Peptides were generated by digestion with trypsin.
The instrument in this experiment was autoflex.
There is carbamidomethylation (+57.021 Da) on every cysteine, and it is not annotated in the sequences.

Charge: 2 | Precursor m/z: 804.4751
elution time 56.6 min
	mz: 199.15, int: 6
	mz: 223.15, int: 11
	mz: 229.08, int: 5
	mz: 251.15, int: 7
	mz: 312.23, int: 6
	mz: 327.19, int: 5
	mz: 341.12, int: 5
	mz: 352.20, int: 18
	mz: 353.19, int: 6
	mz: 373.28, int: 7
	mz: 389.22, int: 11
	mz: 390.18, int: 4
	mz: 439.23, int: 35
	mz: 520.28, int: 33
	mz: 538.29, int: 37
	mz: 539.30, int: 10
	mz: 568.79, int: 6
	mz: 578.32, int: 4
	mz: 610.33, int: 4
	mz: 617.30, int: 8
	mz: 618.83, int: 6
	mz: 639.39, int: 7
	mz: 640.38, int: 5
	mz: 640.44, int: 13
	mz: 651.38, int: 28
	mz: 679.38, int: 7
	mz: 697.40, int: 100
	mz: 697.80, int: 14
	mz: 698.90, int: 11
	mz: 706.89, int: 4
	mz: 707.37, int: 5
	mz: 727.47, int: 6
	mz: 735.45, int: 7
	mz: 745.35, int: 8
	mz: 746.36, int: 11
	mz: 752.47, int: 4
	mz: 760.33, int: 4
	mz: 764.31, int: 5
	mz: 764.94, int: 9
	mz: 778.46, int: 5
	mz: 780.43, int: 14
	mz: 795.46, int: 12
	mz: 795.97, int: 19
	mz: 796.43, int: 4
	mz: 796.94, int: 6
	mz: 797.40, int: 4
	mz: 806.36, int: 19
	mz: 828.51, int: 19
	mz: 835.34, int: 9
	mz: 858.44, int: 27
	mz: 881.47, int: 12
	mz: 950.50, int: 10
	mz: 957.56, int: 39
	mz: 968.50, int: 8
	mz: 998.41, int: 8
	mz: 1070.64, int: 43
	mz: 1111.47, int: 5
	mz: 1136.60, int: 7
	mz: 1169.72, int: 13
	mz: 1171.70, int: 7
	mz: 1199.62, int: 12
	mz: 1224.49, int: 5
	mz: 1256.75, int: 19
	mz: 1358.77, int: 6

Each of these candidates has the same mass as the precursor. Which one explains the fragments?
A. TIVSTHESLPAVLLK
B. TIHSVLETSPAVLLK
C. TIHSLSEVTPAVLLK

(B)
Looking at matched b and y ions, we get 6 for A, 18 for B and 10 for C.

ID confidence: very strong
Ions assigned:
251.15,internal IH
352.20,b3
373.28,y3
439.23,b4
520.28,b5-H2O
538.29,b5
568.79,b11²⁺
640.44,y6
651.38,b6
697.40,y13²⁺
727.47,y7
780.43,b7
795.46,parent-H2O²⁺
795.97,parent-NH3²⁺
828.51,y8
881.47,b8
950.50,b9-H2O
957.56,y9
968.50,b9
1070.64,y10
1136.60,b11
1169.72,y11
1256.75,y12
Probable co-eluting peptide: VVLVNNILQNAQER (2+, m/z 805.45): b3 312.23, y5 617.30, b7 752.47, y7 858.44, y10 1199.62